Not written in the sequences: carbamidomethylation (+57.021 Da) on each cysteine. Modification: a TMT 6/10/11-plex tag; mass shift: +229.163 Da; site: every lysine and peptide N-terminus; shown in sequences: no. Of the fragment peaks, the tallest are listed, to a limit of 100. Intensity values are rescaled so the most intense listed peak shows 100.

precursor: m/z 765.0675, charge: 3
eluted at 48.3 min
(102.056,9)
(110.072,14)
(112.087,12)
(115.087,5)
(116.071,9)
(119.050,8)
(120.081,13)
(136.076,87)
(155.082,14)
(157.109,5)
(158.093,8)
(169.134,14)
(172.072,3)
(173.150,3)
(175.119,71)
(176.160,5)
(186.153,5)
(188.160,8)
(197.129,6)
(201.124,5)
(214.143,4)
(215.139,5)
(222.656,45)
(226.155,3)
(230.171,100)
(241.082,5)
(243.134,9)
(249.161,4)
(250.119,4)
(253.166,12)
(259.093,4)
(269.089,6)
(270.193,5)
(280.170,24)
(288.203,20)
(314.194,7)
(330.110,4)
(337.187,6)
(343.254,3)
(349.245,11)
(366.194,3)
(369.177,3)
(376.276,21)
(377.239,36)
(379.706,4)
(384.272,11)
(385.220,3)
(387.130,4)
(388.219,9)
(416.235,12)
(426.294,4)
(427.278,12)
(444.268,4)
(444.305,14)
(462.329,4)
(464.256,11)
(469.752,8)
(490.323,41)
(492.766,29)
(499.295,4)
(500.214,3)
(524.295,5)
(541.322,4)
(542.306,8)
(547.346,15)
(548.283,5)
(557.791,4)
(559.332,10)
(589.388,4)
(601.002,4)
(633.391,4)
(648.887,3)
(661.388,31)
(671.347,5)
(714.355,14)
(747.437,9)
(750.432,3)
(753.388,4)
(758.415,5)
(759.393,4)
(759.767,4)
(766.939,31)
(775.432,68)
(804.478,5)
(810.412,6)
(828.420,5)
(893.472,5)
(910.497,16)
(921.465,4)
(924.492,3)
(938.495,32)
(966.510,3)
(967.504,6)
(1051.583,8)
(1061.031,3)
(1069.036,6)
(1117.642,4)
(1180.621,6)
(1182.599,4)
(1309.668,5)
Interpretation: FLGNNYLEEGPVGN(deam)DIRR
Estimated confidence: confident, 99%
Molecular formula: C98[13C]4H158N27[15N]O32
Monoisotopic mass: 2292.1701 Da
Error: +4.6 ppm
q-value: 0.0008
Protein's organism: Mus musculus
Precursor neutral mass: 2292.181 Da
Order not fixed by the main ion series: P11-V12, G13-N14, I16-R17
Ion assignments: 102.056 imm. E | 112.087 imm. R-NH3 | 120.081 imm. F | 136.076 imm. Y | 155.082 int GP | 157.109 y1-H2O | 158.093 y1-NH3 | 169.134 int PV-CO | 172.072 int GN | 175.119 y1 | 197.129 int PV | 214.143 y3-NH3++ | 215.139 int LE-CO | 222.656 y3++ | 230.171 tag ion | 241.082 int EE-H2O | 243.134 int LE | 259.093 int EE | 270.193 int IR | 280.170 y4++ | 314.194 y2-NH3 | 349.245 a1 | 366.194 y6++ | 369.177 int PVGN(deam) | 377.239 b1 | 385.220 int DIR | 426.294 y3-H2O | 427.278 y3-NH3 | 444.305 y3 | 462.329 a2 | 464.256 y8++ | 490.323 b2 | 492.766 y9++ | 541.322 y4-H2O | 542.306 y4-NH3 | 547.346 b3 | 548.283 y10-H2O++ | 559.332 y4 | 633.391 a4 | 661.388 b4 | 714.355 y6-NH3 | 747.437 a5 | 759.393 precursor-NH3+++ | 775.432 b5 | 910.497 a6 | 921.465 b6-NH3 | 938.495 b6 | 966.510 y9-H2O | 967.504 y9-NH3 | 1051.583 b7 | 1180.621 b8 | 1309.668 b9

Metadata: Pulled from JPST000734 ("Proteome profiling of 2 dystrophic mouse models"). Species of origin: Mus musculus. Experimental condition: strain: C57BL/6 background; material: tibialis anterior muscle; health: mixed: healthy and Duchenne muscular dystrophy models; multiplexed genotypes: wild type, mdx, mdx52 (3 mice each); fraction: IEF fraction 36. Cleaved with trypsin. Fragmentation by HCD; spectra measured on Q Exactive.